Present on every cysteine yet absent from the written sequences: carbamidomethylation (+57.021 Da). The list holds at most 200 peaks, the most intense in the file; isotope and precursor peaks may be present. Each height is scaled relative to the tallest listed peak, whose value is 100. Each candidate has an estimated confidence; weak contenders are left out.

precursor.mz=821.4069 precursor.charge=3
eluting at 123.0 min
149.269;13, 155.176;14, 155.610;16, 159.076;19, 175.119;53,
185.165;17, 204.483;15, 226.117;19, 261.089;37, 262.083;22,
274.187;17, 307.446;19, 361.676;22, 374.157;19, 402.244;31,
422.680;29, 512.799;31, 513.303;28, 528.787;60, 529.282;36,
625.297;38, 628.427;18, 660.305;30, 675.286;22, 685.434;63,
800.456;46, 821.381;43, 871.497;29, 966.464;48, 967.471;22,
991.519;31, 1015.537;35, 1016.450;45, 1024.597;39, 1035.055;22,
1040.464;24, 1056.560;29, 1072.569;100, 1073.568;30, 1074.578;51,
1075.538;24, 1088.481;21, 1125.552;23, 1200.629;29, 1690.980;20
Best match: MELSQAIVNM[+15.9949]EQGGSADGLLQVR (secure)
Mods: oxidation on M10 | Calculated monoisotopic mass: 2461.1941 Da | Precursor mass error: +1.9 ppm | Intensity explained: 36%
Ions assigned:
175.119  y(1)
261.089  b(2)
274.187  y(2)
402.244  y(3)
660.305  b(6)
685.434  y(6)
800.456  y(7)
871.497  y(8)
1015.537  y(10)
1072.569  y(11)
1073.568  y(11) M+1
1200.629  y(12)

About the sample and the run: Sample source (organism): Arabidopsis thaliana. The proteins were cleaved with trypsin.